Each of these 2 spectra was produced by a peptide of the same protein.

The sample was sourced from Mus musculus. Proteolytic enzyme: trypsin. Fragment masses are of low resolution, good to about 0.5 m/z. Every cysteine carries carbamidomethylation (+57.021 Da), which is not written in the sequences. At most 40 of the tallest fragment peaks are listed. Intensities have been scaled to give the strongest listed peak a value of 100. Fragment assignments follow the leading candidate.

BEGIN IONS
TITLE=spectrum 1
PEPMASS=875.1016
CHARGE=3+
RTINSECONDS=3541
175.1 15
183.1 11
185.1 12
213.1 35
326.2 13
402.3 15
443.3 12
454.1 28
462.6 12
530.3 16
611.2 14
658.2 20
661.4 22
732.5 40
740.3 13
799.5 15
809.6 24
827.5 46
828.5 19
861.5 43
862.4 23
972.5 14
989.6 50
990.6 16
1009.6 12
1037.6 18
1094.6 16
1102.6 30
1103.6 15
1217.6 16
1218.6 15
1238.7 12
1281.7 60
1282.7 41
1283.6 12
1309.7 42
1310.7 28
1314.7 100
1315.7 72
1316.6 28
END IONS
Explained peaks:
1314.7	y11
1315.7	y11 13C
989.6	y8
827.5	b9
861.5	y7
1309.7	b15
732.5	y6
1102.6	y9
1310.7	b15 13C
862.4	y7 13C
661.4	y5
828.5	b9 13C
1037.6	b11
990.6	y8 13C
530.3	y4
1094.6	b12
1217.6	y10
175.1	y1
402.3	y3
1103.6	y9 13C
972.5	y8-NH3
740.3	b8
1009.6	a11
443.3	b5
1238.7	b14
Likeliest peptide: AASGRPEASPLGSGAPDLQEAMQNLR (prob. 99%)

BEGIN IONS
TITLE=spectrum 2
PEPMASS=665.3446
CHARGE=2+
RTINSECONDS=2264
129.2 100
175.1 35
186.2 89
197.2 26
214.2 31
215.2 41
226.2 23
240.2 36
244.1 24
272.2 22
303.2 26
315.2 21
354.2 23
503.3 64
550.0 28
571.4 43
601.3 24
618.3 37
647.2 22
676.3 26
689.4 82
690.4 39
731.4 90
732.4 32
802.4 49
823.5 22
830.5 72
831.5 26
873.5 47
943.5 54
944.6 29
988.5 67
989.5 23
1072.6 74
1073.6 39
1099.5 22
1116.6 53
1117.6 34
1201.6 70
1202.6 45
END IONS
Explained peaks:
731.4	y6
1072.6	y9
830.5	y7
1201.6	y10
943.5	y8
1202.6	y10 13C
571.4	y5
1073.6	y9 13C
240.2	b2-H2O
175.1	y1
732.4	y6 13C
944.6	y8 13C
831.5	y7 13C
601.3	y10^2
272.2	y2
Likeliest peptide: KEELVCGELPR (prob. 99%)

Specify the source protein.
Xin actin-binding repeat-containing protein 1 (Xirp1, O70373).

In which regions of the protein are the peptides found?
KEELVCGELPR (823-833), AASGRPEASPLGSGAPDLQEAMQNLR (1038-1063).

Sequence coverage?
The protein has 1129 residues and they cover 37 of them (3%).